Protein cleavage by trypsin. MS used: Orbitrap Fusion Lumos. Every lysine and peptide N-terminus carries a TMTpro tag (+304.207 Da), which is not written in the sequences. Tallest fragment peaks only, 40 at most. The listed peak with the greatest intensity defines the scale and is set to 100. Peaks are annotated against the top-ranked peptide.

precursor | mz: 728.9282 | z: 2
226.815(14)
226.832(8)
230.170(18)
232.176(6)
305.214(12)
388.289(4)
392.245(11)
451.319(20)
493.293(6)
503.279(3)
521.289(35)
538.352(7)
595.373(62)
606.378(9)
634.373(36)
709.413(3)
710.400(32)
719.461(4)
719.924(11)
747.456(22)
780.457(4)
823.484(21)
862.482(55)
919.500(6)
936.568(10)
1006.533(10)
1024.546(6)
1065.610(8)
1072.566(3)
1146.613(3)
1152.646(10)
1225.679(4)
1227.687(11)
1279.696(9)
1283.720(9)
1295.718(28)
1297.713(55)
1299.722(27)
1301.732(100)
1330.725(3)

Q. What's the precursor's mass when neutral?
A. With 1.00728 as the proton mass, (m/z − 1.00728) × 2 = 1455.842 Da.

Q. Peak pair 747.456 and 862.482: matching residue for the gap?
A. A gap of 115.026 fits aspartate (D), residue mass 115.027.

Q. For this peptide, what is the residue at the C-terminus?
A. K, lysine.

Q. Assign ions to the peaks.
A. 451.319 is y1; 538.352 is y2; 595.373 is y3; 710.400 is y4; 823.484 is y5; 936.568 is y6; 1065.610 is y7; 392.245 is b1; 521.289 is b2; 634.373 is b3; 747.456 is b4; 862.482 is b5; 919.500 is b6; 1006.533 is b7; 503.279 is b2-H2O; 493.293 is a2; 606.378 is a3; 719.461 is a4; 719.924 is parent-H2O(2+); 305.214 is cleaved tag

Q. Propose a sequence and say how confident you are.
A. SEIIDGSK
Estimated probability: 0.99
Could also be: none

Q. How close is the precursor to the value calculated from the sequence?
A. Theoretical m/z 728.9288; mass error -0.8 ppm.